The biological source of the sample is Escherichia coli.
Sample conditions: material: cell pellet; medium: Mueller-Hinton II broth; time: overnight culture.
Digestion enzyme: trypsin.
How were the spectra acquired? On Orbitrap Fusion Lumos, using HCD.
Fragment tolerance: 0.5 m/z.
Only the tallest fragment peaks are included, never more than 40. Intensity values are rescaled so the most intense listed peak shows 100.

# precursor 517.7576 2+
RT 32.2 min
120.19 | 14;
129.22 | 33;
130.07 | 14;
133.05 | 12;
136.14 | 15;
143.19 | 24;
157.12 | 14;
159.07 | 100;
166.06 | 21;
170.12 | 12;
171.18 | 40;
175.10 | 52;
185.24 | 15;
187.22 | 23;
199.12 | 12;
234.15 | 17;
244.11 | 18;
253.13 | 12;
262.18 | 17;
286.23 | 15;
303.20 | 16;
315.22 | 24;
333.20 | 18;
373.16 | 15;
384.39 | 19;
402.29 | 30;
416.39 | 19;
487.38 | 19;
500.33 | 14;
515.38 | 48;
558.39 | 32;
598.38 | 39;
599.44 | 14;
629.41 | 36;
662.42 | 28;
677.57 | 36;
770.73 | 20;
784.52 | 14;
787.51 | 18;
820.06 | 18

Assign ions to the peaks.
{"y1-H2O": 157.12, "y1": 175.10, "b2": 187.22, "y2-NH3": 286.23, "y2": 303.20, "b3": 373.16, "y3": 402.29, "y4": 515.38, "y5": 662.42}

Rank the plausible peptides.
DAWM[Oxidation]IVQR
Conf.: 99%

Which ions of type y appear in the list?
y1, y2, y3, y4 and y5.

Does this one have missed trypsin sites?
The peptide contains none.

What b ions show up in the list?
b2 and b3.

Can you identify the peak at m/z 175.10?
m/z 175.10 represents y1, namely the last residue (R), charge 1+.